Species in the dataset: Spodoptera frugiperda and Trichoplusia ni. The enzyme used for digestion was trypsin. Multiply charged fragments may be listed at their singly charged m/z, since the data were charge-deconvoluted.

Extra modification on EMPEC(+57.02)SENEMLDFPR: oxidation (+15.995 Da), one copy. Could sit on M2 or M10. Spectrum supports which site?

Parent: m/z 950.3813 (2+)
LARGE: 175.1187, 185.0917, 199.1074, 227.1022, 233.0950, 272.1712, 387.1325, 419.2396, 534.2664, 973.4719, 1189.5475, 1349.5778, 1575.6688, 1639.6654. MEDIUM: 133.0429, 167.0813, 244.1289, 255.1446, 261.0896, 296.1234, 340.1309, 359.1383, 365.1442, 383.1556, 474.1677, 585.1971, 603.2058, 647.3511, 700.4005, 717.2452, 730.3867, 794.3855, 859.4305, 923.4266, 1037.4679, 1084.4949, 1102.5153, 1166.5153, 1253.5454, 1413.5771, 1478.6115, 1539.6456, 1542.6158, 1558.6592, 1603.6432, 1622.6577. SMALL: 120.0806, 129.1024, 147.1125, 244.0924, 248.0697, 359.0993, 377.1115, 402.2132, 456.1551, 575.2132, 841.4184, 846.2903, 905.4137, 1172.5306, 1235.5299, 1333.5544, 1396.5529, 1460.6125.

Localized to M10: EMPEC(+57.02)SENEM(+15.99)LDFPR. Ion evidence (y8 at 1037.4679, y10 at 1253.5454 and y13 at 1639.6654) fits M10, not M2.

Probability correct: 0.99
Identified fragments: {"419.24": "y3", "227.10": "int. PE", "272.17": "y2", "199.11": "int. PE-CO", "387.13": "int. PEC(+57.02)", "1349.58": "y11-CH4SO", "1189.55": "y10-CH4SO", "1575.67": "y13-CH4SO", "233.10": "a2", "175.12": "y1", "973.47": "y8-CH4SO", "1639.67": "y13", "534.27": "y4", "1253.55": "y10", "1037.47": "y8", "1413.58": "y11", "730.39": "y6-CH4SO", "1102.52": "y9-CH4SO", "647.35": "y5", "859.43": "y7-CH4SO", "794.39": "y6", "1478.61": "y12-CH4SO", "1166.52": "y9", "923.43": "y7", "255.14": "y2-NH3", "261.09": "b2", "133.04": "imm(C(cam))", "603.21": "int. PEC(+57.02)SE", "474.17": "int. PEC(+57.02)S", "340.13": "b3-H2O", "1542.62": "y12", "717.25": "int. PEC(+57.02)SEN", "1622.66": "y13-NH3", "1235.53": "y10-H2O", "402.21": "y3-NH3", "248.07": "int. C(+57.02)S", "377.11": "int. EC(+57.02)S", "1396.55": "y11-NH3", "120.08": "imm(F)", "359.10": "int. EC(+57.02)S-H2O", "905.41": "y7-H2O", "244.09": "int. EN"}